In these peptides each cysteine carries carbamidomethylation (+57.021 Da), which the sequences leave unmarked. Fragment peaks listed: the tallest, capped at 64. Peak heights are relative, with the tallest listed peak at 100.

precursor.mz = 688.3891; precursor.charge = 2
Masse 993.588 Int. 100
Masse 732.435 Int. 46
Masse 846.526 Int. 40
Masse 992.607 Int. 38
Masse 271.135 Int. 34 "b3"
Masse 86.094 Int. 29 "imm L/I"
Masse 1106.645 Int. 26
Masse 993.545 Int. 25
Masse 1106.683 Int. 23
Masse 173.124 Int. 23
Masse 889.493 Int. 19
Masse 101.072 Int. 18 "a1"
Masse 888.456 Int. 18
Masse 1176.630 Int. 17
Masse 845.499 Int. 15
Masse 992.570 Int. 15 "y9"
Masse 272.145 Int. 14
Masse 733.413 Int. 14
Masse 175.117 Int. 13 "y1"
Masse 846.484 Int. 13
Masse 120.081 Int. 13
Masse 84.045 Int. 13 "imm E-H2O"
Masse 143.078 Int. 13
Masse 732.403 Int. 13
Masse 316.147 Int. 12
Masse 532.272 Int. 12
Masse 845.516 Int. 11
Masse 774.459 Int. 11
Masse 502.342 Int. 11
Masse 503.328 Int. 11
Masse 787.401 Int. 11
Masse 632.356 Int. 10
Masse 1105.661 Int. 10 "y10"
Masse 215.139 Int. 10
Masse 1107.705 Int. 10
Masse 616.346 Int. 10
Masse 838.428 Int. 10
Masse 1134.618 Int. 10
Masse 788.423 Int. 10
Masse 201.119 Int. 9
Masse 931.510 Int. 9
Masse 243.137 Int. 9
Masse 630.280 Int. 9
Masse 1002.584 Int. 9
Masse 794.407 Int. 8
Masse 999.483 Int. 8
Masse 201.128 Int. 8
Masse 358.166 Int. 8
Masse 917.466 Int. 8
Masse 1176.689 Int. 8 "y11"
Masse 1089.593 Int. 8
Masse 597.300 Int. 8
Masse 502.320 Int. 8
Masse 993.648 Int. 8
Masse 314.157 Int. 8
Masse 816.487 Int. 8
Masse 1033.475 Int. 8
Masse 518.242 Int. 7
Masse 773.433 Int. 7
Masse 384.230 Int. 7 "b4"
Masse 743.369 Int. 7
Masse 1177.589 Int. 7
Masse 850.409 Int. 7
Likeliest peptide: QAALARPAVPEPR
How sure: uncertain
Other candidates: GLRGAFLMARQR - outside chance
Different peptides fit this precursor.
Precursor neutral mass: 1374.764 Da

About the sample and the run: Species of origin: Homo sapiens. Shotgun proteome profiling of a human induced pluripotent stem cell line using a long monolithic silica C18 column without prefractionation. Replicate injections were measured to build a protein database; no experimental comparison is designed. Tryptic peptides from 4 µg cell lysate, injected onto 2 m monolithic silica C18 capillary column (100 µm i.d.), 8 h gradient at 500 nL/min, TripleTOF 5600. Conditions of this sample: material: induced pluripotent stem cells; strain: 32R1-P32. Proteolysis: trypsin. Spectra from TripleTOF 5600.